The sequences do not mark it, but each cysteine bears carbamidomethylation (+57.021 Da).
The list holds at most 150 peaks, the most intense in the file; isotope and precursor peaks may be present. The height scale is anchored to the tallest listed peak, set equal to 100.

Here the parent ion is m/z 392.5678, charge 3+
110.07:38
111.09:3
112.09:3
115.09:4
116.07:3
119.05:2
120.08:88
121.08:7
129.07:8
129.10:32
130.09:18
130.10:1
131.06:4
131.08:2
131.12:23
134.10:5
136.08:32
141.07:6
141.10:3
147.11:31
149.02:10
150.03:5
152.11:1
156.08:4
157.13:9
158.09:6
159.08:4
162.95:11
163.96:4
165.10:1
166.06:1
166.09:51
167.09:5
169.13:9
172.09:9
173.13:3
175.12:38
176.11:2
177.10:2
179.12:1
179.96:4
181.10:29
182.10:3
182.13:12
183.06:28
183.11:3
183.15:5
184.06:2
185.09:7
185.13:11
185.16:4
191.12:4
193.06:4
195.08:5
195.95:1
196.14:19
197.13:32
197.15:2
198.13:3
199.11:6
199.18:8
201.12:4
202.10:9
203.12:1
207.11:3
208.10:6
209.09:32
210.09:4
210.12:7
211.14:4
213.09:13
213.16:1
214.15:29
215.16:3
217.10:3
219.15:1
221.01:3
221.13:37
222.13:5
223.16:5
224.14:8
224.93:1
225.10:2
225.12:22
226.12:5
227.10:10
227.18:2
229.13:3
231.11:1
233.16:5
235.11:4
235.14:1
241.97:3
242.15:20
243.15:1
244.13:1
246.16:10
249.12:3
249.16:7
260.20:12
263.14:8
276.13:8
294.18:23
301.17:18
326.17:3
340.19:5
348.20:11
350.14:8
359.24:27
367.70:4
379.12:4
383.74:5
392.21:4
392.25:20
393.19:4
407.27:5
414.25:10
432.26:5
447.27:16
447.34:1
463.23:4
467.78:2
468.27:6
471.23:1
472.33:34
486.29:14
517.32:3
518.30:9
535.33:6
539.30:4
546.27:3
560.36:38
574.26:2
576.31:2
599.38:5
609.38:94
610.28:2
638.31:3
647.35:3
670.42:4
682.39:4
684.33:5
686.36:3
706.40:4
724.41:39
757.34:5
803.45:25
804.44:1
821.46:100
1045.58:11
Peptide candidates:
* IQLPDHLLAR (0.99)
Precursor error: -0.6 ppm
Neutral mass: 1174.682 Da
Peak annotations: 821.46 y7, 609.38 y5, 724.41 y6, 110.07 imm(H), 175.12 y1, 472.33 y4, 214.15 a2, 359.24 y3, 803.45 y7-H2O, 225.12 b2-NH3, 242.15 b2, 1045.58 y9-NH3, 246.16 y2, 350.14 internal PDH, 224.14 b2-H2O, 158.09 y1-NH3, 463.23 internal LPDH, 706.40 y6-H2O, 326.17 internal LPD, 215.16 a2 iso1, 229.13 y2-NH3, 112.09 imm(R-NH3), 647.35 internal PDHLLA, 686.36 b6-H2O, 467.78 y8++, 576.31 internal PDHLL, 243.15 b2 iso1, 804.44 y7-NH3

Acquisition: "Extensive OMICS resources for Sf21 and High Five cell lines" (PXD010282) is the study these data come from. The study's record names Spodoptera frugiperda and Trichoplusia ni. Cleavage enzyme: trypsin. Charge deconvolution was applied to those fragments whose charge was readable.